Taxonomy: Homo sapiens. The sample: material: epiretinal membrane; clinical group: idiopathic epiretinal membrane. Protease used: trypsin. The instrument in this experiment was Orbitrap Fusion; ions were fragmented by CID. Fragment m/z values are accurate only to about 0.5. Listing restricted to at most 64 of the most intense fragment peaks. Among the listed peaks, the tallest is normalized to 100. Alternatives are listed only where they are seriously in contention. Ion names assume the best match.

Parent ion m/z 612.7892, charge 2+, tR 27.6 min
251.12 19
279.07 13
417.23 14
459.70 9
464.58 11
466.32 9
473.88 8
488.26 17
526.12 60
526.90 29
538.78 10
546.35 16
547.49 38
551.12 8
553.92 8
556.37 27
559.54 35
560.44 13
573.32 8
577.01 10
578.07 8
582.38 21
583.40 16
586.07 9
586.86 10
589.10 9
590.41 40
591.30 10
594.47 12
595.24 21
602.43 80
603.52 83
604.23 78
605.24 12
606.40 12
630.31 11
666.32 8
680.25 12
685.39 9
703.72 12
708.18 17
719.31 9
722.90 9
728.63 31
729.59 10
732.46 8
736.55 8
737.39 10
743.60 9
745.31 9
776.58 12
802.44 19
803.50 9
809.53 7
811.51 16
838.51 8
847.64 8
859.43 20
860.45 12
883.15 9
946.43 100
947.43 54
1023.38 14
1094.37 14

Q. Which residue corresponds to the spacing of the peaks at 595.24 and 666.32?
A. The residue mass of alanine (A) is 71.04, which matches the gap of 71.08.

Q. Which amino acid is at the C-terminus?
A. The residue is arginine (R).

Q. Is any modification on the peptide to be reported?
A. No, there is none to report.

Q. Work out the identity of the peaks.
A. [(417.23, "y3"), (488.26, "y4"), (630.31, "y6"), (745.31, "y7"), (802.44, "y8"), (859.43, "y9"), (946.43, "y10"), (473.88, "y10++"), (547.49, "y11++"), (279.07, "b2"), (595.24, "b6"), (666.32, "b7"), (737.39, "b8"), (719.31, "b8-H2O"), (251.12, "a2"), (603.52, "prec-H2O++"), (803.50, "y8 isotope"), (860.45, "y9 isotope"), (947.43, "y10 isotope")]

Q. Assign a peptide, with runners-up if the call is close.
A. MFSGGDAAALER
Conf.: 99%

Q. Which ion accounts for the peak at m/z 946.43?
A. m/z 946.43 represents y10, namely the last 10 residues (SGGDAAALER), charge 1+.